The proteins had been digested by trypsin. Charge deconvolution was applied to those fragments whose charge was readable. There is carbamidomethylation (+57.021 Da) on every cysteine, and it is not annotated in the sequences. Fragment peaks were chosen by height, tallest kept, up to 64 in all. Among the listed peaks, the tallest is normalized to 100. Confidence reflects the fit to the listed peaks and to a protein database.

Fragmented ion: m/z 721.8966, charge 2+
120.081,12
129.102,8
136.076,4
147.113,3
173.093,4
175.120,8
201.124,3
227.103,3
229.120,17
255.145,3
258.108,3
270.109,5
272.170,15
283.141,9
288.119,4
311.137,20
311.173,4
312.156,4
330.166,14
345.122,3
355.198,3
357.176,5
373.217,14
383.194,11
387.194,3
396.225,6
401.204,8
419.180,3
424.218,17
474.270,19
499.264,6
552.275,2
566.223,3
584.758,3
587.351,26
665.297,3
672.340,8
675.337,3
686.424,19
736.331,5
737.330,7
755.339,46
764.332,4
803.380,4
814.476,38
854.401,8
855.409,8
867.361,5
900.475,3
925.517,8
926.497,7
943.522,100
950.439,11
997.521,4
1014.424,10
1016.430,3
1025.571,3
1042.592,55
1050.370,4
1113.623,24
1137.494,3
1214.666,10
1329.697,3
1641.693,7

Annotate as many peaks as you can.
y(1) +R (175.120), y(2) +P (272.170), y(3) +T (373.217), y(4) +T (474.270), y(5) +L (587.351), y(6) +V (686.424), y(7) +Q (814.476), y(8) +E (943.522), y(9) +V (1042.592), y(10) +A (1113.623), y(11) +T (1214.666), y(12) +N(+0.98) (1329.697), b(2) +LN(+0.98) (229.120), b(3) +T (330.166), b(4) +A (401.204), y(2)-NH3 (255.145), y(8)-H2O (925.517), y(8)-NH3 (926.497), y(9)-NH3 (1025.571), b(3)-H2O (312.156), b(4)-H2O (383.194), a(2) (201.124), int(TA) (173.093), int(EQ) (258.108), int(N(+0.98)TA-H2O) (270.109), int(N(+0.98)TA) (288.119), int(VEQ) (357.176)

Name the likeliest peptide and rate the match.
LN(+0.98)TAVEQVLTTPR
Match probability: 0.99

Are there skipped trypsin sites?
None.

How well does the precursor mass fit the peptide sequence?
The m/z calculates to 721.8961, so the error is +0.7 ppm.

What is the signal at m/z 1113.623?
m/z 1113.623 is assigned as y(10), that is, the last 10 residues (AVEQVLTTPR), charge 1+.